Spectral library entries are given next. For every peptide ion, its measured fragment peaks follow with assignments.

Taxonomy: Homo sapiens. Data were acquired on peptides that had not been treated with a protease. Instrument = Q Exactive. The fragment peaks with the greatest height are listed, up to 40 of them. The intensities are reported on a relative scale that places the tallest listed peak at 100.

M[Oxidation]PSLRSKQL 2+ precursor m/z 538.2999
181.097/5 "b2-CH4SO"
229.155/7
242.150/6 "y2-H2O"
243.134/6 "y2-NH3"
245.095/5 "b2"
260.160/4 "y2"
456.275/3
497.297/10
529.295/22 "parent-H2O²⁺"
631.386/5 "y5"
707.383/6
724.415/3
744.471/7 "y6"
752.441/12 "b7-CH4SO"
797.466/4
813.495/4 "y7-H2O"
816.439/23 "b7"
820.479/3
831.506/21 "y7"
833.467/3
835.442/8
848.477/11
850.482/4
853.463/3
862.488/8
865.530/3
880.496/17 "b8-CH4SO"
898.518/8
926.485/11 "b8-H2O"
928.564/39 "y8"
944.496/24 "b8"
949.506/6
962.504/11
966.537/16
976.557/5
994.573/38
1011.592/100
1040.554/9
1058.567/55
1075.585/85 "parent"
Confidence in the match: 0.99